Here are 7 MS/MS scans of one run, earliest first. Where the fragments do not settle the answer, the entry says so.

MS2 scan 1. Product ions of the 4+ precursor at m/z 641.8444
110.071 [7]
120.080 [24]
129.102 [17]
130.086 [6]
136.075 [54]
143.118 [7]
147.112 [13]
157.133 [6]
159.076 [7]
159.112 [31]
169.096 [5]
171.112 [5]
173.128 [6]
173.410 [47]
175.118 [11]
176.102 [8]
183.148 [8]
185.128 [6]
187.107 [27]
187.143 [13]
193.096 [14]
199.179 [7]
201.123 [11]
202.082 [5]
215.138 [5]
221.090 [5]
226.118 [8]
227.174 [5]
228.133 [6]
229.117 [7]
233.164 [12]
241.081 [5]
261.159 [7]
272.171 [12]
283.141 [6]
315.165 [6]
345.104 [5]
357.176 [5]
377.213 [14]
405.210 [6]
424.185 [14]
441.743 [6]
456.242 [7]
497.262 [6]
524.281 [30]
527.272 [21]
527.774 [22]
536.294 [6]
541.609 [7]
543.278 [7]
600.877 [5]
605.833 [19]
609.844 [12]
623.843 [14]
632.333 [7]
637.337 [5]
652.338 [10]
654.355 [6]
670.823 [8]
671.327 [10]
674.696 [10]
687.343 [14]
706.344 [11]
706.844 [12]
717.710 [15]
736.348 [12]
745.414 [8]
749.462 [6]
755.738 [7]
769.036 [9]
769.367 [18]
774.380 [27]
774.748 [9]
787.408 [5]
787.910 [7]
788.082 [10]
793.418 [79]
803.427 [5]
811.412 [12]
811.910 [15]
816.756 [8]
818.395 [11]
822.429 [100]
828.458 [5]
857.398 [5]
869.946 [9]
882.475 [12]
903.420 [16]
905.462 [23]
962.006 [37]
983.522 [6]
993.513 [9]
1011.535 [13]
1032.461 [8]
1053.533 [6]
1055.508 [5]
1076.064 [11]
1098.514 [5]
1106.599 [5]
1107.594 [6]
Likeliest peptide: VSGGLEVLAEK(me)C(cam)PNLTHLNLSGNK
ID confidence: 0.75
Not ruled out: VSGGLEVLAE(me)KC(cam)PNLTHLNLSGNK [0.10]
Species: Homo sapiens
Peak identities, assuming the first: 110.071 imm(H); 129.102 y1-H2O; 130.086 y1-NH3; 147.112 y1; 159.112 a2; 169.096 b2-H2O; 187.107 b2; 202.082 int SGG; 226.118 b3-H2O; 228.133 int GGL; 261.159 y2; 283.141 b4-H2O; 315.165 int NLS; 357.176 int GGLE; 405.210 y4; 441.743 y8++; 543.278 b6; 605.833 y11++; 632.333 y6; 637.337 parent-H2O++++; 654.355 y12++; 674.696 y18+++; 717.710 y19+++; 745.414 y7; 793.418 y22+++; 822.429 y23+++; 869.946 y15++; 882.475 y8; 905.462 y16++; 962.006 y17++; 983.522 y9; 1011.535 y18++; 1076.064 y19++

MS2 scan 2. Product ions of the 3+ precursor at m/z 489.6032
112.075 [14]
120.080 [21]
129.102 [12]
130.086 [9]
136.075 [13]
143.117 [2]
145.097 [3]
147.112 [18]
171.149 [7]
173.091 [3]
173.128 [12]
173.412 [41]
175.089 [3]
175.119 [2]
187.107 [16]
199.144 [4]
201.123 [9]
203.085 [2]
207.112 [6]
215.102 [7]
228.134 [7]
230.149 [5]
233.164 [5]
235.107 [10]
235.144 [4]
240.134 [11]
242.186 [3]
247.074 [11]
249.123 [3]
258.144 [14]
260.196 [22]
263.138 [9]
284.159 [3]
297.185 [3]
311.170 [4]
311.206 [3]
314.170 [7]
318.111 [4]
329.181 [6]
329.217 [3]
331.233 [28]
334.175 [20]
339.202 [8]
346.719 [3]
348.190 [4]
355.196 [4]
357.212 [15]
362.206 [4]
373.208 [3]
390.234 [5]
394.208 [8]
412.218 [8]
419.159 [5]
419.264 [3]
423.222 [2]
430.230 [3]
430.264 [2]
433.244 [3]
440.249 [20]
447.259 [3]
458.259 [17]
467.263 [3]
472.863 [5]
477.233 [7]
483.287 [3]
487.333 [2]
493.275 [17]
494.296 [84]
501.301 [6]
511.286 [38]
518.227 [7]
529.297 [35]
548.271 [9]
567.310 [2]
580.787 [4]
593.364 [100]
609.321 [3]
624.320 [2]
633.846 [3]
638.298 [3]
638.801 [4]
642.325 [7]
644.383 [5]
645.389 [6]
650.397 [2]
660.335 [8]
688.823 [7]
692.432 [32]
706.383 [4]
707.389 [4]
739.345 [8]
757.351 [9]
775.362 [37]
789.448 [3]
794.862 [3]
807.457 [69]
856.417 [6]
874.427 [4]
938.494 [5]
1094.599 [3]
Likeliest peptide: (fo)-KTVTAMDVVYALK
ID confidence: 0.70
Not ruled out: K(fo)TVTAMDVVYALK [0.15]
Species: Homo sapiens
Peak identities, assuming the first: 129.102 a1; 130.086 y1-NH3; 136.075 imm(Y); 145.097 int TA-CO; 147.112 y1; 171.149 int VV-CO; 173.091 int TA; 173.128 int TV-CO; 175.089 int AM-CO; 187.107 int DV-CO; 199.144 int VV; 201.123 int TV; 203.085 int AM; 207.112 int YA-CO; 215.102 int DV; 230.149 a2; 235.107 int YA; 235.144 int VY-CO; 240.134 b2-H2O; 242.186 y2-H2O; 247.074 int MD; 258.144 b2; 260.196 y2; 263.138 int VY; 297.185 y5++; 314.170 int DVV; 318.111 int AMD; 329.217 a3; 331.233 y3; 334.175 int VYA; 339.202 b3-H2O; 346.719 y6++; 348.190 int YAL; 357.212 b3; 362.206 int VVY; 373.208 int TVTA; 419.159 int TAMD; 430.264 a4; 433.244 int VVYA; 440.249 b4-H2O; 447.259 int VYAL; 458.259 b4; 477.233 int DVVY; 494.296 y4; 501.301 a5; 511.286 b5-H2O; 529.297 b5; 593.364 y5; 642.325 b6-H2O; 660.335 b6; 692.432 y6; 757.351 b7-H2O; 775.362 b7; 789.448 y7-H2O; 807.457 y7; 856.417 b8-H2O; 874.427 b8; 938.494 y8

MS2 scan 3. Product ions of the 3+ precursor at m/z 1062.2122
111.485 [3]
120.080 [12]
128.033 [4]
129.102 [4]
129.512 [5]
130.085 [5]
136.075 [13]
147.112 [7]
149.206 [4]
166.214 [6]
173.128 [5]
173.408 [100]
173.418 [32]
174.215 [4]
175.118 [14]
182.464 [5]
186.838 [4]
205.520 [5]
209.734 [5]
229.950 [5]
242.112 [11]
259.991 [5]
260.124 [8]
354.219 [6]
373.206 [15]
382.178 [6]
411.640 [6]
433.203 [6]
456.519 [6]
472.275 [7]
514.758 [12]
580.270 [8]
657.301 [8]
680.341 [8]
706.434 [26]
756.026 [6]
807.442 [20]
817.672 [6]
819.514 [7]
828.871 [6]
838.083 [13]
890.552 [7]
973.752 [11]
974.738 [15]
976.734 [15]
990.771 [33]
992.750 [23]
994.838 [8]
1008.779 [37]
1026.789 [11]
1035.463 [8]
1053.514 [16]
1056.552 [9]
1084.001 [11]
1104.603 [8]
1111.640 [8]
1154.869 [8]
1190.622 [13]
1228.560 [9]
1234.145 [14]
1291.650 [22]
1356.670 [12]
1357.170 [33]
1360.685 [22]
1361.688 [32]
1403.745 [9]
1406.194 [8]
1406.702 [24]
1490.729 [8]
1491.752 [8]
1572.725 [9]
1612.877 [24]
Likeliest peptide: no reliable match

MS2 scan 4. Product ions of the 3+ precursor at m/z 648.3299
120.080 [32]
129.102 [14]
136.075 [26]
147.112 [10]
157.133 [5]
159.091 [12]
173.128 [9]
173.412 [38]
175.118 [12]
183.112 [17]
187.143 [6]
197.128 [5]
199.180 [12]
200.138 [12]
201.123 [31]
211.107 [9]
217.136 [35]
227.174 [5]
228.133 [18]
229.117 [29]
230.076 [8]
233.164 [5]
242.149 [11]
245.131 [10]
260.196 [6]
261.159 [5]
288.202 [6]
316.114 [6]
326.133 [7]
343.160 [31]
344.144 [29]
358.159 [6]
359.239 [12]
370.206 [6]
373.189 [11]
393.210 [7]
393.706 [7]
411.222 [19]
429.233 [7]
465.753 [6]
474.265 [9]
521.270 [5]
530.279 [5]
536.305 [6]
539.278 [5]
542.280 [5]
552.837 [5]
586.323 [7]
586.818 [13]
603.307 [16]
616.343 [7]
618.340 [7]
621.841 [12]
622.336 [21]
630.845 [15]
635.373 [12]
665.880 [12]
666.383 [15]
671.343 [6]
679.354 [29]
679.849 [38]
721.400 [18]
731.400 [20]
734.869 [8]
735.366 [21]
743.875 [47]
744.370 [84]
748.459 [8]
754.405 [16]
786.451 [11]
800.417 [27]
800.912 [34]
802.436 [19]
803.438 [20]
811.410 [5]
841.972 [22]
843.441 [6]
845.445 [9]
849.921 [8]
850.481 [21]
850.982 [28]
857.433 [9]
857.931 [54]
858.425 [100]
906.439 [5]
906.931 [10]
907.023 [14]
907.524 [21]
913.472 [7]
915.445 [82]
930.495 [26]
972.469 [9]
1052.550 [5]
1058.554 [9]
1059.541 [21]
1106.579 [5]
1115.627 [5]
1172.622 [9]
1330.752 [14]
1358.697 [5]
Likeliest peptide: LNDLEDALQ(deam)QAKEDLAR
ID confidence: 0.98
Not ruled out: none
Mass error: +1.8 ppm; Species: Homo sapiens
Peak identities: 175.118 y1; 200.138 a2; 201.123 int DL-CO; 211.107 b2-NH3; 228.133 b2; 229.117 int DL; 230.076 int ND; 316.114 int EDA; 326.133 b3-NH3; 343.160 b3; 358.159 int DLE; 359.239 y3; 393.210 y7-NH3++; 465.753 y8++; 474.265 y4; 521.270 y9-H2O++; 530.279 y9++; 586.818 y10++; 603.307 y5; 622.336 y11++; 671.343 y12-NH3++; 679.849 y12++; 731.400 y6; 735.366 b13++; 744.370 y13++; 800.912 y14++; 802.436 y7; 849.921 y15-NH3++; 858.425 y15++; 906.439 y16-H2O++; 906.931 y16-NH3++; 913.472 y8-NH3; 915.445 y16++; 930.495 y8; 1059.541 y9; 1172.622 y10; 1358.697 y12

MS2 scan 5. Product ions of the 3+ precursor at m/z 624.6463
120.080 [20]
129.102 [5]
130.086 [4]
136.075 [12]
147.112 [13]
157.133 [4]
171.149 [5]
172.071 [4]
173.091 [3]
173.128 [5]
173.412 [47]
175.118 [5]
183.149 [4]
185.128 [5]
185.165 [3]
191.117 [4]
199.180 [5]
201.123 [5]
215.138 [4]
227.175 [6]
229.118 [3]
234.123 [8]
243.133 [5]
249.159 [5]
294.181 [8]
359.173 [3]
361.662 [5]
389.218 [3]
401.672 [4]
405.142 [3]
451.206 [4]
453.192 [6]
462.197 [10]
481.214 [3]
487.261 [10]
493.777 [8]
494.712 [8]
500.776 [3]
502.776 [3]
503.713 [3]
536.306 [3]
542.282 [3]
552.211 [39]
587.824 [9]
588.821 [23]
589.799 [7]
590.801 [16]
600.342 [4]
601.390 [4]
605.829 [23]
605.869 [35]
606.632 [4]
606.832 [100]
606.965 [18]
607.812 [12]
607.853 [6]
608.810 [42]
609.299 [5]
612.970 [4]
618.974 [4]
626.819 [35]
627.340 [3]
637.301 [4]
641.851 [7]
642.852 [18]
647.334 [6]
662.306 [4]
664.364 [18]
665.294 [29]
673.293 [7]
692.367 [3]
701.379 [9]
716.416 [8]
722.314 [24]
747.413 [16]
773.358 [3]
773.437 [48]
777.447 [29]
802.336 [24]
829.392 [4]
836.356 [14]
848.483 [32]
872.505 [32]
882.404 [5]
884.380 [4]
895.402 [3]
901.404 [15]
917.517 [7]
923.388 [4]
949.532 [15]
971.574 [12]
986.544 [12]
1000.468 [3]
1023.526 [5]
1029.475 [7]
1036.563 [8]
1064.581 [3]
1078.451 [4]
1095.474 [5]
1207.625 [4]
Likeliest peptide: M(ox)SST(-h2o)FIGNSTAIQELFK
ID confidence: 0.45
Not ruled out: M(ox)S(-h2o)STFIGNSTAIQELFK [0.20]; M(ox)SS(-h2o)TFIGNSTAIQELFK [0.20]
Species: Homo sapiens
Peak identities, assuming the first: 120.080 imm(F); 129.102 y1-H2O; 130.086 y1-NH3; 147.112 y1; 294.181 y2; 405.142 b4; 536.306 y4; 552.211 b5; 637.301 a6; 647.334 y5-NH3; 664.364 y5; 665.294 b6; 722.314 b7; 777.447 y6; 836.356 b8; 848.483 y7; 923.388 b9; 949.532 y8; 1036.563 y9; 1078.451 b11-NH3; 1095.474 b11; 1207.625 y11

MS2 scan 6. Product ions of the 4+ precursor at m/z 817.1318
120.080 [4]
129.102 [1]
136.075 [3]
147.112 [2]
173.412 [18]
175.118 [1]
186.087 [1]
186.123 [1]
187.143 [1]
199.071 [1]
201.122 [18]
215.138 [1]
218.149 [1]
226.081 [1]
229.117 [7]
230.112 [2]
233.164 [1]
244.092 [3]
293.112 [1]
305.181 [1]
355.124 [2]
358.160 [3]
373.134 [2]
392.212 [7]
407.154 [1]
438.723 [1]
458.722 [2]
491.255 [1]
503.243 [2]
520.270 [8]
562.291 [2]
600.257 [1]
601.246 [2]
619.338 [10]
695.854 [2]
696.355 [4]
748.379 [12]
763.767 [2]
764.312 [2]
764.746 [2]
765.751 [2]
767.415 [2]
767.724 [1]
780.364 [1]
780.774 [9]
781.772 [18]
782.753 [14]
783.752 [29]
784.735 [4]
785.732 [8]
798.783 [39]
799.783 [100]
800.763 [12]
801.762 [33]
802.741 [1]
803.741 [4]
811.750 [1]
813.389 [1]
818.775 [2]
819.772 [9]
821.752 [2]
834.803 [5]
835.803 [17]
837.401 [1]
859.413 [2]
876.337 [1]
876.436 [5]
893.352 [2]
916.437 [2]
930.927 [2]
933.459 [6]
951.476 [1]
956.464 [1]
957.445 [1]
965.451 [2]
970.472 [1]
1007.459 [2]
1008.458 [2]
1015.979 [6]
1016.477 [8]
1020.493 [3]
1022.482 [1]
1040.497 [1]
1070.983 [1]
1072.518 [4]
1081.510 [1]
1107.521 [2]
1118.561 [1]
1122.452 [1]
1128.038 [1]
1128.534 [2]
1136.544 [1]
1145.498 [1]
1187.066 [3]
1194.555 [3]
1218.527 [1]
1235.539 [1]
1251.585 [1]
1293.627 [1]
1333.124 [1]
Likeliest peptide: DIEN(deam)QYETQITQIEHEVSSSGQEVQSSAK
ID confidence: 0.80
Not ruled out: DIENQ(deam)YETQITQIEHEVSSSGQEVQSSAK [0.15]
Species: Homo sapiens
Peak identities, assuming the first: 129.102 y1-H2O; 136.075 imm(Y); 147.112 y1; 201.122 a2; 218.149 y2; 229.117 b2; 305.181 y3; 355.124 int EN(deam)Q-H2O; 358.160 b3; 373.134 int EN(deam)Q; 392.212 y4; 407.154 int N(deam)QY; 438.723 y8++; 458.722 y9-NH3++; 503.243 y5-NH3; 520.270 y5; 601.246 b5; 619.338 y6; 748.379 y7; 764.312 b6; 780.364 y15++; 859.413 y8-NH3; 876.436 y8; 893.352 b7; 916.437 y9-NH3; 933.459 y9; 965.451 y18++; 1007.459 y19-NH3++; 1015.979 y19++; 1016.477 y19++ M+1; 1020.493 y10; 1070.983 b18-H2O++; 1072.518 y20++; 1107.521 y11; 1122.452 b9; 1128.038 y21-NH3++; 1128.534 y21-NH3++ M+1; 1136.544 y21++; 1187.066 y22++; 1194.555 y12; 1235.539 b10; 1251.585 y23++; 1293.627 y13; 1333.124 y24++

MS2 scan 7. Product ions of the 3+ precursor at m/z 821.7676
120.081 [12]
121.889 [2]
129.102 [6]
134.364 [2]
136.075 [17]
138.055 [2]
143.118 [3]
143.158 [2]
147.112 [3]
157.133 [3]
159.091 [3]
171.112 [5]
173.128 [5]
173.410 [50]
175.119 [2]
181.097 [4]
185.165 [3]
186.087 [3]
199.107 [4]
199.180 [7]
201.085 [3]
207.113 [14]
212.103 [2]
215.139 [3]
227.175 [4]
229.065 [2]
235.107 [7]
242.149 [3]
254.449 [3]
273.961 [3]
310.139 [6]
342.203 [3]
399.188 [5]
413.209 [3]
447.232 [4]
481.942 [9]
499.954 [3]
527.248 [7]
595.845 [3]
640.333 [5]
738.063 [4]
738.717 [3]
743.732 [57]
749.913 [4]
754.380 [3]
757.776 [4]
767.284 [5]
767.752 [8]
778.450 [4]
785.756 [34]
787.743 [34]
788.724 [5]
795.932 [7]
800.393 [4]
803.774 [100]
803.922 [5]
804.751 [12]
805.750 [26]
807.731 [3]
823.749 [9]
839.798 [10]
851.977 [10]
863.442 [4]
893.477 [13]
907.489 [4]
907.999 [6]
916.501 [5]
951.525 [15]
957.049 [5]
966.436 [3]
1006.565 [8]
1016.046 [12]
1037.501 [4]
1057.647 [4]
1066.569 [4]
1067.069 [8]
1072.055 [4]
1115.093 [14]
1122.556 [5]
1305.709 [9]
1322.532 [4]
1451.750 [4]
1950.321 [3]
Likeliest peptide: YAPTEAQLNAVDALIDSMSLAK(me)K
ID confidence: 0.80
Not ruled out: none
Peak identities: 129.102 y1-H2O; 136.075 imm(Y); 147.112 y1; 207.113 a2; 235.107 b2; 595.845 y11++; 743.732 y21+++; 778.450 y7; 851.977 y16++; 893.477 y8; 907.489 y17-NH3++; 907.999 y17-NH3++ M+1; 951.525 y18++; 1006.565 y9; 1016.046 y19++; 1066.569 y20++; 1067.069 y20++ M+1; 1115.093 y21++; 1305.709 y12

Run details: The sample was prepared from Homo sapiens. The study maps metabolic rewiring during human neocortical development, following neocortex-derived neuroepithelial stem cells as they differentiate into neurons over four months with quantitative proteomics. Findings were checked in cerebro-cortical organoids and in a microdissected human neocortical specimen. Protease: trypsin. Measured on Orbitrap Fusion (HCD).